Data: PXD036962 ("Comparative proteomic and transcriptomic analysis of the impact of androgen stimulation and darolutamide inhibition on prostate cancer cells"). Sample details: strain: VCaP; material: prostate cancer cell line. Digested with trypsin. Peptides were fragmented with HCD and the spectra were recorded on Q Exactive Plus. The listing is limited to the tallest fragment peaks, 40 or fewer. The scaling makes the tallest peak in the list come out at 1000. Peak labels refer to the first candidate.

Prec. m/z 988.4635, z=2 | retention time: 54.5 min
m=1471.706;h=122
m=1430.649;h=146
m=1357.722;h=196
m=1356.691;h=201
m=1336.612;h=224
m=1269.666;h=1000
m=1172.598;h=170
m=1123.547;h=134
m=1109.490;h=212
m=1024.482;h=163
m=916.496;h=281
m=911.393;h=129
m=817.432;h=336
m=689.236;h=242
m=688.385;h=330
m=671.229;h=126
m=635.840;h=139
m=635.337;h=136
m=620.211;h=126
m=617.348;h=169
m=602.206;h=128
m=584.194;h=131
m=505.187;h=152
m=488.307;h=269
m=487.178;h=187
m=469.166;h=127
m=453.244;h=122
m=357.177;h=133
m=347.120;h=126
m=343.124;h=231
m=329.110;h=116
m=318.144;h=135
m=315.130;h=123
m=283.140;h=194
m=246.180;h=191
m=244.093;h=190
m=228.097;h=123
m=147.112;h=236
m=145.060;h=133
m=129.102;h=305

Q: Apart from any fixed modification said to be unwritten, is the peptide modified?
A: Yes, this peptide carries deamidation on N1.

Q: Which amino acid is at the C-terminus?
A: The residue is lysine (K).

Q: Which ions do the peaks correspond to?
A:
147.112 → y(1)
246.180 → y(2)
488.307 → y(4)
617.348 → y(5)
688.385 → y(6)
817.432 → y(7)
916.496 → y(8)
1269.666 → y(12)
635.337 → y(12)^2
1356.691 → y(13)
505.187 → b(6)
620.211 → b(7)
129.102 → y(1)-H2O
343.124 → b(4)-H2O
487.178 → b(6)-H2O
602.206 → b(7)-H2O
689.236 → b(8)-H2O
145.060 → a(2)
283.140 → int. PGQ
347.120 → int. SGSD
453.244 → int. PGQAV
635.840 → y(12)^2 M+1

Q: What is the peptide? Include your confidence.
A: N(deam)GTSGSDSPGQAVEAEEIVK - near certain